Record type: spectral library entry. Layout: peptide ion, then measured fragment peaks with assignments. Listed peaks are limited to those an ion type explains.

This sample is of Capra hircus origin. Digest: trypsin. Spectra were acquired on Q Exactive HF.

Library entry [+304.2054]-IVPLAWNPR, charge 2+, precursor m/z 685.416
158.09 Th, 85 [y1-NH3]
159.09 Th, 120 [immonium W]
175.12 Th, 146 [y1]
183.15 Th, 204 [PL-CO internal]
211.14 Th, 133 [PL internal]
255.15 Th, 329 [y2-NH3]
272.17 Th, 233 [y2]
282.18 Th, 166 [PLA internal]
369.19 Th, 207 [y3-NH3]
390.30 Th, 195 [a1]
418.30 Th, 638 [b1]
489.37 Th, 80 [a2]
517.36 Th, 285 [b2]
572.29 Th, 83 [y4]
582.30 Th, 131 [PLAWN internal]
643.34 Th, 213 [y5]
756.42 Th, 80 [y6]
853.47 Th, 999 [y7]
952.54 Th, 546 [y8]
Posterior probability: 99%

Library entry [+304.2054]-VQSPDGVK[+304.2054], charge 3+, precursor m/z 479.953
101.07 Th, 378 [immonium Q]
270.11 Th, 263 [PDG internal]
305.21 Th, 392 [intact tag]
376.28 Th, 194 [a1]
404.28 Th, 999 [b1]
451.31 Th, 814 [y1]
504.34 Th, 66 [a2]
532.34 Th, 426 [b2]
550.38 Th, 71 [y2]
591.37 Th, 91 [a3]
607.40 Th, 211 [y3]
619.37 Th, 196 [b3]
722.43 Th, 172 [y4]
819.48 Th, 61 [y5]
831.45 Th, 63 [b5]
888.47 Th, 84 [b6]
Posterior probability: 99%

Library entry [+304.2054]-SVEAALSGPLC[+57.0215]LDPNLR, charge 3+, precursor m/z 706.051
102.06 Th, 24 [immonium E]
127.09 Th, 89 [GP-CO internal]
133.04 Th, 54 [immonium C(cam)]
155.08 Th, 96 [GP internal]
175.12 Th, 147 [y1]
183.11 Th, 45 [LS-H2O internal]
183.15 Th, 162 [PL-CO internal]
201.12 Th, 24 [LS internal]
211.14 Th, 66 [PL internal]
212.10 Th, 66 [PN internal]
242.11 Th, 35 [SGP internal]
288.20 Th, 44 [y2]
325.19 Th, 39 [PNL internal]
389.15 Th, 35 [C[+57.0215]LD internal]
392.24 Th, 123 [b1]
482.27 Th, 116 [y4-NH3]
491.31 Th, 107 [b2]
499.30 Th, 999 [y4]
592.36 Th, 35 [a3]
597.30 Th, 28 [y5-NH3]
602.35 Th, 24 [b3-H2O]
614.33 Th, 79 [y5]
620.35 Th, 385 [b3]
663.40 Th, 50 [a4]
691.39 Th, 378 [b4]
727.41 Th, 57 [y6]
734.43 Th, 30 [a5]
762.43 Th, 455 [b5]
875.51 Th, 71 [b6]
887.44 Th, 175 [y7]
944.53 Th, 27 [b7-H2O]
962.53 Th, 24 [b7]
1000.53 Th, 64 [y8]
1019.56 Th, 42 [b8]
1097.58 Th, 84 [y9]
1154.60 Th, 42 [y10]
1241.63 Th, 57 [y11]
Posterior probability: 99%